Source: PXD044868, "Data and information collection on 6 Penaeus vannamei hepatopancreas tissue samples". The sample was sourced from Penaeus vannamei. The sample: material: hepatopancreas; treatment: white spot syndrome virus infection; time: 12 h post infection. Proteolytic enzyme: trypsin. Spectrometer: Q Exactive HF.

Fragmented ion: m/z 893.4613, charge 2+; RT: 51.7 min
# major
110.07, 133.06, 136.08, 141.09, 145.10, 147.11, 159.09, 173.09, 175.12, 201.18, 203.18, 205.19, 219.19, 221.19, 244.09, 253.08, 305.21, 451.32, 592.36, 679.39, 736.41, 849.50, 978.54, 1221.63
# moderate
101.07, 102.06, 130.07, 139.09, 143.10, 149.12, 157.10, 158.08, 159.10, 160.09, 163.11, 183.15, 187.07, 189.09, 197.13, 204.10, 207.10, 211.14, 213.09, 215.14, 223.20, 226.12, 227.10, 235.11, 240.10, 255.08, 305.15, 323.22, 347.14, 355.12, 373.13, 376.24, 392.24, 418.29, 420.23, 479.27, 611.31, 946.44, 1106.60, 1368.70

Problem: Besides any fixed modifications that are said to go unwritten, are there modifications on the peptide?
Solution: Yes. Modification(s): an iTRAQ 8-plex tag on the N-terminus.

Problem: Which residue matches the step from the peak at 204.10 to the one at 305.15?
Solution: Delta = 101.05; match: threonine (T) (residue mass 101.05).

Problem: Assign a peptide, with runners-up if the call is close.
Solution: [iTRAQ8plex]-SSISGLEQDFITAN
Posterior probability: 99%

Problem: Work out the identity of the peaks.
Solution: y1+ 133.06, y2+ 204.10, y3+ 305.15, b1+ 392.24, b2+ 479.27, b3+ 592.36, b4+ 679.39, b5+ 736.41, b6+ 849.50, b7+ 978.54, b8+ 1106.60, b9+ 1221.63, b10+ 1368.70, y2-NH3+ 187.07, internal-EQD-H2O 355.12, internal-EQD 373.13, Imm-Q 101.07, Imm-E 102.06